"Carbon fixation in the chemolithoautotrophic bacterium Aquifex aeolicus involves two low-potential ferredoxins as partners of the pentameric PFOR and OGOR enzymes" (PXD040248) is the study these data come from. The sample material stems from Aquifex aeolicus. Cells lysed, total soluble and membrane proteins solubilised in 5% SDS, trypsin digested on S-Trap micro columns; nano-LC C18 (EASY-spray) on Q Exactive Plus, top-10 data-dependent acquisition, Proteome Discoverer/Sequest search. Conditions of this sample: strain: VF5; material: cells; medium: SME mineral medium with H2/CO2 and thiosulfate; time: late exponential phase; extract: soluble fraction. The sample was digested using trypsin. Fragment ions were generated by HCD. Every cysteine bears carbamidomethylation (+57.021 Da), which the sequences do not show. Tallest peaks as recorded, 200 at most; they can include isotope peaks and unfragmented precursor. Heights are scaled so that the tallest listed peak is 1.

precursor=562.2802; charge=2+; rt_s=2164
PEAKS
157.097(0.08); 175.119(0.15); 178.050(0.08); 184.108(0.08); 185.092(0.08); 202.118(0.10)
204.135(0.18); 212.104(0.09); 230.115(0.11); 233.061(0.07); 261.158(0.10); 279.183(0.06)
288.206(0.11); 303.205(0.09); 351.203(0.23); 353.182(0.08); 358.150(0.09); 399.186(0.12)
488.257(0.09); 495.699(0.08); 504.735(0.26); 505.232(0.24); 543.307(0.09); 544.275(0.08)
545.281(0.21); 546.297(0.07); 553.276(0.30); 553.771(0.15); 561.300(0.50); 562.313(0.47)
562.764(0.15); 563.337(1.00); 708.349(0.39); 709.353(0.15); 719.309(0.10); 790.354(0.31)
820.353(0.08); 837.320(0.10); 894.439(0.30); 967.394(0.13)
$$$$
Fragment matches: 202.118 [a2]; 204.135 [y2]; 212.104 [b2-18]; 230.115 [b2]; 351.203 [y3]; 358.150 [int. YGH]; 399.186 [b4-17]; 488.257 [y4]; 545.281 [y5]; 553.276 [parent-18^2]; 553.771 [parent-17^2]; 708.349 [y6]; 709.353 [y6+i]; 894.439 [y8]
Match: QTSVYGHFGK, probability 99%
Modified residues: none | Chemical formula: C51H74N14O15 | Calculated mass: 1122.5458 Da | Cleavages seen: 6 of 9 | Source protein: S-adenosylmethionine synthase (metK, O67222) | Organism: Aquifex aeolicus | Precursor neutral mass: 1122.546 Da